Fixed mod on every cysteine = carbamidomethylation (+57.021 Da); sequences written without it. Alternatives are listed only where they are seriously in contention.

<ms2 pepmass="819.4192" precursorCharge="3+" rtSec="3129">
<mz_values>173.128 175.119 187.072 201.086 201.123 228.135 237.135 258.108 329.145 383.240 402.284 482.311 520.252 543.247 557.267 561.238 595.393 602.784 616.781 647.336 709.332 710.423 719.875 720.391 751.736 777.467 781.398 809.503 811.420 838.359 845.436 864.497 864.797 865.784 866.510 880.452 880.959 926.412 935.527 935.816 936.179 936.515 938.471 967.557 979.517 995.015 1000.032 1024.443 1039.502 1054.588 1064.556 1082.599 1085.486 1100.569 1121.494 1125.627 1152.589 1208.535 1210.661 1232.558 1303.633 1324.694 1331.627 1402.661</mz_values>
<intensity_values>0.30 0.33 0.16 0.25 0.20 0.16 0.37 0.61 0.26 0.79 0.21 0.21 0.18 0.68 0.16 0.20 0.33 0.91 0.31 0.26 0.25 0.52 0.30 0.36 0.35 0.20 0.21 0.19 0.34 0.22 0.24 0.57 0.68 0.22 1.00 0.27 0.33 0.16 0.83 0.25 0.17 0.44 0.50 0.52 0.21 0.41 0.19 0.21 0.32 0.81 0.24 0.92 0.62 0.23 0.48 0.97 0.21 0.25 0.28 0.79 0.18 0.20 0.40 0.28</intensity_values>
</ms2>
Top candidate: AGEAEQVERDFVASTGVDLVHVK, almost certain
PTMs: none; Molecular formula: C106H170N30O37; Error: +0.6 ppm; Bonds covered: 13 of 22; Source protein: GMP synthase [glutamine-hydrolyzing] (guaA, Q0RRK6); Neutral mass: 2455.236 Da; Order taken from the database: A1-E3, Q6-D10, G16-V17, H21-K23
Peak labels:
187.072  GE internal
201.086  EA internal
228.135  QV internal
237.135  VH internal
258.108  b3
329.145  b4
383.240  y3
482.311  y4
543.247  b10(2+)
595.393  y5
616.781  b11(2+)
710.423  y6
866.510  y8
967.557  y9
1000.032  y18(2+)
1054.588  y10
1064.556  y19(2+)
1085.486  b10
1125.627  y11
1232.558  b11
1303.633  a12
1331.627  b12
1402.661  b13
Probable second peptide in the scan: VCTSGNHVALIVSPWESIDCSK (3+), giving y7 838.359, b9 926.412, y8 1024.443, b10 1039.502, y9 1121.494, b11 1152.589

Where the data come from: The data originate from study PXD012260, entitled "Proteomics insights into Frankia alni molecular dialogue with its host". The sample analysed here came from Frankia alni ACN14a. Sample conditions: strain: ACN14a. Cleavage enzyme: trypsin. Tandem mass spectra were obtained on Q Exactive.